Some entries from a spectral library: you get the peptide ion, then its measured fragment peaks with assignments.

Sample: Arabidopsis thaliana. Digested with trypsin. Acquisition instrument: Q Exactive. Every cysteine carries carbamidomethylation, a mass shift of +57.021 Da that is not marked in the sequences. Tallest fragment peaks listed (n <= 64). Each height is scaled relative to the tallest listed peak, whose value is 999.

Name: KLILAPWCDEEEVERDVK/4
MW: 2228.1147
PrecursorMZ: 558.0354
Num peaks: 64
155.117 137
156.977 119
157.133 96
159.091 703 W immonium
165.003 78
171.047 90
175.118 78
178.053 220
195.014 178
197.165 117
199.180 80
200.139 89
203.019 209
205.035 115
207.991 159
210.025 295
212.041 69
216.998 123
227.175 95
228.170 85 y(2)-H2O
232.980 95
233.164 919
234.991 155
245.075 91
246.180 692 y(2)
249.160 81
256.144 221
261.159 313
275.074 70
276.064 94
283.958 79
284.139 434
287.048 101
305.058 92
307.066 364
355.270 99 b(3)
360.956 224
405.106 91 internal CDE
426.307 179
438.930 79
458.250 78
468.353 209 b(4)
511.395 93 a(5)
517.307 67 y(4)
539.390 745 b(5)
561.259 178
562.263 231
563.257 72
636.443 199 b(6)
646.345 111 y(5)
690.307 135
691.306 272
704.307 130 y(11)++
730.432 77
745.415 115 y(6)
797.850 88
822.508 77 b(7)
853.364 404
854.365 999
874.456 88 y(7)
967.455 90
1002.403 89
1162.431 209
1874.102 67
Est. probability: 99%

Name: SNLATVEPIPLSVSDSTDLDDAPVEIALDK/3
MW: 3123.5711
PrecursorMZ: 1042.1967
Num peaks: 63
215.137 106
221.010 107
221.030 128
227.174 321
229.118 163 internal VE
237.006 219
262.138 334 y(2)
280.165 191 internal PLS-H2O
281.872 93
296.198 98
298.174 170 internal PLS
315.165 444 b(3)
323.714 107
326.172 236 internal VEP
341.036 118
344.144 138 internal DLD
357.030 249
359.046 377
369.701 117
375.221 175 y(3)
379.236 131
386.200 251 b(4)
388.361 114
393.207 108
407.029 112
439.254 119 internal VEPI
446.259 674 y(4)
461.151 121
469.238 223 b(5)-H2O
487.250 127 b(5)
551.281 133
559.338 229 y(5)
568.308 581 b(6)-H2O
569.302 126 b(6)-NH3
581.281 114
598.289 115
599.300 213 internal PLSVSD
675.357 116
688.393 170 y(6)
697.346 327 b(7)-H2O
698.340 157 b(7)-NH3
715.360 298 b(7)
718.421 126
872.445 298
878.414 144
884.510 999 y(8)
902.411 304 y(17)++
908.478 162 b(9)-NH3
925.491 334 b(9)
955.541 365 y(9)
1033.503 181
1070.564 410 y(10)
1100.553 222 y(21)++
1101.041 192
1185.601 675 y(11)
1245.586 129
1298.676 337 y(12)
1413.709 286 y(13)
1514.755 228 y(14)
1601.779 198 y(15)
1717.828 160
1803.821 246 y(17)
2143.059 126
Est. probability: 98%

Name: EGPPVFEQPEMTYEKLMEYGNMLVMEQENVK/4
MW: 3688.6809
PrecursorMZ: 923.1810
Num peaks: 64
258.107 45 internal EQ
261.090 59 internal EM
266.113 71 b(3)-H2O
294.181 71 internal PPV
335.132 69 internal YGN
335.171 86
357.033 78
359.045 80
360.223 150 y(3)
363.166 62 b(4)-H2O
384.004 75
405.176 57 internal FEQ
426.223 42
434.239 195
439.206 72 y(7)++
462.234 308 b(5)-H2O
480.245 155 b(5)
488.739 41 y(8)++
489.263 122 y(4)
513.057 99
600.295 53 y(5)-NH3
609.304 96 b(6)-H2O
617.326 203 y(5)
627.314 104 b(6)
698.353 47 internal PPVFEQ
728.359 69 y(6)-H2O
729.342 42 y(6)-NH3
731.299 54
738.344 65 b(7)-H2O
746.367 515 y(6)
756.358 81 b(7)
805.692 53
806.354 41
830.373 46
859.391 42 y(7)-H2O
860.377 55 y(7)-NH3
866.399 66 b(8)-H2O
877.406 999 y(7)
882.386 60
884.410 223 b(8)
965.429 52
976.475 923 y(8)
978.465 76
981.456 71 b(9)
992.460 42
1061.457 41
1068.485 50 b(18)++
1080.513 67
1089.560 247 y(9)
1110.505 45 b(10)
1128.502 56
1129.579 51
1142.514 68
1221.573 40
1227.059 53
1235.550 95 b(21)++
1243.579 55
1244.574 60
1252.560 51
1272.129 50
1301.576 81
1586.685 81
1603.708 41
1717.716 62
Est. probability: 99%

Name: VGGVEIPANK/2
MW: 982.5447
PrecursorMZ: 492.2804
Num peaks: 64
70.066 44 P immonium
71.086 63
72.081 999 V immonium
84.081 88 K-NH3 immonium
85.011 87
85.102 55
86.097 264 L/I immonium
86.101 24
92.017 81
93.891 20
96.766 17
102.055 28 E immonium
103.021 29
105.034 46
107.184 20
110.071 30
115.087 37
120.081 16
129.102 345 a(2)
129.111 35
134.993 20
136.075 91
147.112 46 y(1)
157.097 234 b(2)
160.042 44
162.003 32
169.096 49 internal PA
175.118 118
176.019 46
178.053 325
178.067 28
186.123 30 a(3)
210.025 71
214.029 48
214.118 219 b(3)
220.045 22
238.057 37
239.970 41
240.979 45
249.159 65
261.156 71 y(2)
264.036 74
271.175 49
280.989 37
283.140 45 internal PAN
285.191 172 a(4)
286.137 40 internal GVE
301.151 26
313.184 28 b(4)
343.161 62 internal GGVE
411.231 28 y(4)-H2O
412.218 58 y(4)-NH3
428.251 22
429.244 610 y(4)
456.245 34
475.267 22
494.205 24
542.326 107 y(5)
653.354 23 y(6)-H2O
671.370 99 y(6)
707.310 65
827.457 31 y(8)
869.751 21
884.480 97 y(9)
Est. probability: 99%